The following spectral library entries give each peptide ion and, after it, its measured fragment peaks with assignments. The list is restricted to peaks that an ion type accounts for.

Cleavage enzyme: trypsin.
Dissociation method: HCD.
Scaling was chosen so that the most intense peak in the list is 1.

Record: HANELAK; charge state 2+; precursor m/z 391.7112
84.081 [0.29] <K-NH3 immonium>
86.096 [0.30] <L/I immonium>
110.071 [0.91] <H immonium>
129.102 [0.59] <y1-H2O>
130.086 [0.51] <y1-NH3>
147.113 [0.72] <y1>
158.092 [0.19] <AN-CO internal>
181.108 [0.28] <a2>
186.087 [0.10] <AN internal>
209.103 [0.56] <b2>
218.150 [0.42] <y2>
244.093 [0.10] <NE internal>
305.135 [0.17] <b3-H2O>
315.130 [0.23] <ANE internal>
323.147 [0.17] <b3>
331.234 [0.10] <y3>
357.175 [0.14] <NEL internal>
424.193 [0.11] <a4>
428.214 [0.12] <ANEL internal>
434.179 [0.07] <b4-H2O>
452.188 [1.00] <b4>
537.276 [0.16] <a5>
565.271 [0.34] <b5>
574.317 [0.10] <y5>
636.306 [0.13] <b6>
645.355 [0.31] <y6>
Posterior probability: 99%

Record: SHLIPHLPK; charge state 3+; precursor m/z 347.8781
84.080 [0.51] <K-NH3 immonium>
86.096 [0.97] <L/I immonium>
110.071 [0.96] <H immonium>
129.102 [0.73] <y1-H2O>
130.085 [0.57] <y1-NH3>
147.112 [1.00] <y1>
223.155 [0.12] <HL-CO internal>
225.098 [0.51] <b2>
235.118 [0.54] <PH internal>
244.165 [0.50] <y2>
251.150 [0.21] <HL internal>
296.185 [0.12] <y5++>
338.182 [0.34] <b3>
343.191 [0.14] <b6++>
451.267 [0.29] <b4>
Posterior probability: 99%

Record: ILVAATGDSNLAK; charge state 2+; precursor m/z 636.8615
129.101 [0.23] <y1-H2O>
147.111 [0.30] <y1>
199.179 [0.63] <a2>
227.174 [1.00] <b2>
704.367 [0.33] <y7>
805.400 [0.52] <y8>
876.447 [0.56] <y9>
947.483 [0.84] <y10>
1046.532 [0.46] <y11>
Posterior probability: 99%

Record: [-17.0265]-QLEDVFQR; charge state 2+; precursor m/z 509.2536
86.096 [0.11] <L/I immonium>
102.054 [0.12] <E immonium>
175.118 [0.38] <y1>
197.127 [0.37] <a2>
225.122 [0.25] <b2>
245.076 [0.20] <ED internal>
303.176 [0.25] <y2>
354.165 [0.15] <b3>
433.218 [0.09] <y3-NH3>
450.245 [1.00] <y3>
469.192 [0.36] <b4>
549.314 [0.27] <y4>
664.341 [0.43] <y5>
775.379 [0.06] <y6-H2O>
793.385 [0.09] <y6>
Posterior probability: 99%

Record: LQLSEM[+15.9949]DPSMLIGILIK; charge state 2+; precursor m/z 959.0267
147.111 [0.11] <y1>
225.123 [0.12] <b2-NH3>
242.150 [1.00] <b2>
260.194 [0.10] <y2>
355.235 [0.16] <b3>
373.279 [0.23] <y3>
543.385 [0.29] <y5>
656.463 [0.23] <y6>
769.567 [0.11] <y7>
1084.688 [0.53] <y10>
1199.686 [0.23] <y11>
1562.844 [0.17] <y14>
Posterior probability: 99%